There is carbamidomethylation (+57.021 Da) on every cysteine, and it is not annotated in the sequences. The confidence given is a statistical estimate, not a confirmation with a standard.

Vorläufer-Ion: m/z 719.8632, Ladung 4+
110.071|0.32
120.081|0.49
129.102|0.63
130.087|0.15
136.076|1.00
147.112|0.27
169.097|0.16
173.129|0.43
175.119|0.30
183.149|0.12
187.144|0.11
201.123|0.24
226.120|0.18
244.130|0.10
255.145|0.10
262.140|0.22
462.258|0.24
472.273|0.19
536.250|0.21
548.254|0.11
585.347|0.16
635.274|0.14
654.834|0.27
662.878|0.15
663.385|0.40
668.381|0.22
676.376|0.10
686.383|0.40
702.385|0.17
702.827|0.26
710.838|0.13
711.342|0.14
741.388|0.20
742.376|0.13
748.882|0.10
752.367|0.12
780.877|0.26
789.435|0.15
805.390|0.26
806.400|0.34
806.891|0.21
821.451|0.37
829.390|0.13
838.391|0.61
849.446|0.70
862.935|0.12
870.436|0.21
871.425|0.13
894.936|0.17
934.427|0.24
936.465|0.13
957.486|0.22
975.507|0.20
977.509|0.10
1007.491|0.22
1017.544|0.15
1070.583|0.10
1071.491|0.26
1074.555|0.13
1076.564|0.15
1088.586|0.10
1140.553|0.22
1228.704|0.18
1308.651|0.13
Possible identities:
#1 LSDSTLKETLLN[+0.9840]GVGYLHEGLSPM[+15.9949]ER (prob. 0.90)
#2 LSDSTLKETLLN[+0.9840]GVGYLHEGLSP[+15.9949]MER (prob. 0.10)
Modified residues: deamidation on N12 and oxidation on M24
Error: -1.3 ppm
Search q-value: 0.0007
Species: Homo sapiens
Measured neutral mass: 2875.424 Da
What each peak is (first sequence):
175.12,y(1)
548.25,y(4)
635.27,y(5)
805.39,y(7)
934.43,y(8)
1071.49,y(9)
536.25,y(9)^2+
702.83,y(12)^2+
752.37,y(13)^2+
780.88,y(14)^2+
838.39,y(15)^2+
894.94,y(16)^2+
711.34,y(19)^3+
201.12,b(2)
975.51,b(9)
1088.59,b(10)
741.39,y(7)-CH4SO
870.44,y(8)-CH4SO
1007.49,y(9)-CH4SO
748.88,y(14)-CH4SO^2+
829.39,y(15)-H2O^2+
862.94,y(16)-CH4SO^2+
957.49,b(9)-H2O
1070.58,b(10)-H2O
173.13,a(2)
110.07,immonium H
136.08,immonium Y

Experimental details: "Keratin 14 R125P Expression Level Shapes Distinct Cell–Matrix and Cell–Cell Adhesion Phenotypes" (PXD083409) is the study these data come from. The sample derives from Homo sapiens. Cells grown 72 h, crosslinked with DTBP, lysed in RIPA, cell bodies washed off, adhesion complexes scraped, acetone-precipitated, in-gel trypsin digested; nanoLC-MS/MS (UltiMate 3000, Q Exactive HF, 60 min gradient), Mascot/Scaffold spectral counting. Sample conditions: material: integrin adhesion complexes from keratinocytes; time: 72 h culture; extract: DTBP-crosslinked integrin adhesion complex isolation, in-gel trypsin digestion. The proteins had been digested by trypsin. Note that the instrument was Q Exactive HF.